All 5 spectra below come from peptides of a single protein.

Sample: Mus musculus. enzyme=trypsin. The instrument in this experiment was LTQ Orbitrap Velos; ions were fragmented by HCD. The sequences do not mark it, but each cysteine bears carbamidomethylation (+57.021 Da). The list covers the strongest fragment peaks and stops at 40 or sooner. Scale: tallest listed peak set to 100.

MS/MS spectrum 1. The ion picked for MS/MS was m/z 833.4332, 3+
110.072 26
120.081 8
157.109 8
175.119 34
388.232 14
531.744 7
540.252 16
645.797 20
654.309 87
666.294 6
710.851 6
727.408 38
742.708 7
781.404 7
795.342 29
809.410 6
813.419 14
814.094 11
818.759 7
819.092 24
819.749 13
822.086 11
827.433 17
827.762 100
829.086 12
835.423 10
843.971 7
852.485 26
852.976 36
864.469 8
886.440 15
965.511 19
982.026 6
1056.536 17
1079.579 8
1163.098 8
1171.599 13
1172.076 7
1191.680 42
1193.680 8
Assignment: RGHGEEEQRLDLITHPLENVR
Estimated confidence: 99%
Alternatives: none found
Peak labels:
110.072 26 Imm-H
120.081 8 ?
157.109 8 y1-H2O
175.119 34 y1
388.232 14 y3
531.744 7 b9-NH3^2
540.252 16 b9^2
645.797 20 b11-NH3^2
654.309 87 b11^2
666.294 6 b6
710.851 6 b12^2
727.408 38 y6
742.708 7 ?
781.404 7 y20^3
795.342 29 b7
809.410 6 b14-NH3^2
813.419 14 ?
814.094 11 ?
818.759 7 ?
819.092 24 ?
819.749 13 ?
822.086 11 ?
827.433 17 precursor-H2O^3
827.762 100 precursor-NH3^3
829.086 12 ?
835.423 10 ?
843.971 7 y14-NH3^2
852.485 26 y14^2
852.976 36 ?
864.469 8 y7
886.440 15 b15^2
965.511 19 y8
982.026 6 ?
1056.536 17 ?
1079.579 8 ?
1163.098 8 y20-NH3^2
1171.599 13 y20^2
1172.076 7 ?
1191.680 42 y10
1193.680 8 ?

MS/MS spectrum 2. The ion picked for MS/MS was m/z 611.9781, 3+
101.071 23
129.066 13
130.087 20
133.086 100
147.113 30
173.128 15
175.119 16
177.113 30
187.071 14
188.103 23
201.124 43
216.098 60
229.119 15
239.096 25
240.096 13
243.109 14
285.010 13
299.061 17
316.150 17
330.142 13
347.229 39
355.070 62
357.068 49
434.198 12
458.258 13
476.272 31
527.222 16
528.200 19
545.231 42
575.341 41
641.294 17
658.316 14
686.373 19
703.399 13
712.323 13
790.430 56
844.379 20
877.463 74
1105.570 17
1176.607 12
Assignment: NTSNQLADLSSQVESIK
Estimated confidence: 99%
Alternatives: none found
Peak labels:
101.071 23 Imm-Q
129.066 13 ?
130.087 20 y1-NH3
133.086 100 ?
147.113 30 y1
173.128 15 internal LS-CO
175.119 16 ?
177.113 30 ?
187.071 14 internal AD
188.103 23 a2
201.124 43 internal LS
216.098 60 b2
229.119 15 internal DL
239.096 25 ?
240.096 13 ?
243.109 14 internal NQ
285.010 13 ?
299.061 17 ?
316.150 17 internal DLS
330.142 13 internal SNQ
347.229 39 y3
355.070 62 ?
357.068 49 ?
434.198 12 ?
458.258 13 y4-H2O
476.272 31 y4
527.222 16 b5-H2O
528.200 19 b5-NH3
545.231 42 b5
575.341 41 y5
641.294 17 b6-NH3
658.316 14 b6
686.373 19 y6-NH3
703.399 13 y6
712.323 13 b7-NH3
790.430 56 y7
844.379 20 b8
877.463 74 y8
1105.570 17 y10
1176.607 12 y11

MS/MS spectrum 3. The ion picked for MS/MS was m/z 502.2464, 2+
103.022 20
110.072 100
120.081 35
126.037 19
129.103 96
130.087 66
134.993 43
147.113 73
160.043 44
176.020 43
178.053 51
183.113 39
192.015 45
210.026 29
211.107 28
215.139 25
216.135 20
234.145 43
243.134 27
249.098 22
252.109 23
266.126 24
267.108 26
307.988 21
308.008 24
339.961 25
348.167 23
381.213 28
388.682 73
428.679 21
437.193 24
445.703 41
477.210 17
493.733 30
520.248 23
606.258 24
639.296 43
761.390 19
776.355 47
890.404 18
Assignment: LNHEEFSK
Estimated confidence: 99%
Alternatives: none found
Peak labels:
103.022 20 ?
110.072 100 Imm-H
120.081 35 Imm-F
126.037 19 ?
129.103 96 y1-H2O
130.087 66 y1-NH3
134.993 43 ?
147.113 73 y1
160.043 44 ?
176.020 43 ?
178.053 51 ?
183.113 39 ?
192.015 45 ?
210.026 29 ?
211.107 28 b2-NH3
215.139 25 ?
216.135 20 y2-H2O
234.145 43 y2
243.134 27 ?
249.098 22 internal HE-H2O
252.109 23 internal NH
266.126 24 ?
267.108 26 internal HE
307.988 21 ?
308.008 24 ?
339.961 25 ?
348.167 23 b3-NH3
381.213 28 y3
388.682 73 y6^2
428.679 21 ?
437.193 24 y7-NH3^2
445.703 41 y7^2
477.210 17 b4-NH3
493.733 30 precursor-NH3^2
520.248 23 ?
606.258 24 b5-NH3
639.296 43 y5
761.390 19 ?
776.355 47 y6
890.404 18 y7

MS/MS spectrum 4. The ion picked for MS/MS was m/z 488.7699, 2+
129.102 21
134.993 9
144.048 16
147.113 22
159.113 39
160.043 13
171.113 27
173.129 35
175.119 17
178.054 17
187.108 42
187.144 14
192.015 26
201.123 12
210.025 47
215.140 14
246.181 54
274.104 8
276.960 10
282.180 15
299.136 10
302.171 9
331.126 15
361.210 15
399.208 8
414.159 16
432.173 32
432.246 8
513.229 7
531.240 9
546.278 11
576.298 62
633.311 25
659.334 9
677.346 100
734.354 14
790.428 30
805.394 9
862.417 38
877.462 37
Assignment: VSITGSADVK
Estimated confidence: 99%
Alternatives: none found
Peak labels:
129.102 21 y1-H2O
134.993 9 ?
144.048 16 ?
147.113 22 y1
159.113 39 a2
160.043 13 ?
171.113 27 ?
173.129 35 internal SI-CO
175.119 17 ?
178.054 17 ?
187.108 42 b2
187.144 14 internal IT-CO
192.015 26 ?
201.123 12 internal SI
210.025 47 ?
215.140 14 internal IT
246.181 54 y2
274.104 8 internal SAD
276.960 10 ?
282.180 15 b3-H2O
299.136 10 ?
302.171 9 internal SIT
331.126 15 internal GSAD
361.210 15 y3
399.208 8 ?
414.159 16 ?
432.173 32 ?
432.246 8 y4
513.229 7 ?
531.240 9 ?
546.278 11 ?
576.298 62 y6
633.311 25 ?
659.334 9 y7-H2O
677.346 100 y7
734.354 14 ?
790.428 30 y8
805.394 9 ?
862.417 38 ?
877.462 37 y9

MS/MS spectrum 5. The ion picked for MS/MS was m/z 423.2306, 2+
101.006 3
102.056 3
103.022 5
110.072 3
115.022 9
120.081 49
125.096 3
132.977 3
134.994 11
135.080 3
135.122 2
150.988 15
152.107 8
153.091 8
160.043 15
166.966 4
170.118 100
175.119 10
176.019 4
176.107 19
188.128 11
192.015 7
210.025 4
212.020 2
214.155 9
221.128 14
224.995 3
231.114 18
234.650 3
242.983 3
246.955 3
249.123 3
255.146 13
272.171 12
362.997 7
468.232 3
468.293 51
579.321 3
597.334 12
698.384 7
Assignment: FTEPVPR
Estimated confidence: 99%
Alternatives: none found
Peak labels:
101.006 3 ?
102.056 3 Imm-E
103.022 5 ?
110.072 3 ?
115.022 9 ?
120.081 49 Imm-F
125.096 3 ?
132.977 3 ?
134.994 11 ?
135.080 3 ?
135.122 2 ?
150.988 15 ?
152.107 8 ?
153.091 8 ?
160.043 15 ?
166.966 4 ?
170.118 100 ?
175.119 10 y1
176.019 4 ?
176.107 19 ?
188.128 11 ?
192.015 7 ?
210.025 4 ?
212.020 2 ?
214.155 9 ?
221.128 14 a2
224.995 3 ?
231.114 18 b2-H2O
234.650 3 y4^2
242.983 3 ?
246.955 3 ?
249.123 3 b2
255.146 13 y2-NH3
272.171 12 y2
362.997 7 ?
468.232 3 ?
468.293 51 y4
579.321 3 y5-H2O
597.334 12 y5
698.384 7 y6

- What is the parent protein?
  Methylcytosine dioxygenase TET1 (Tet1, Q3URK3).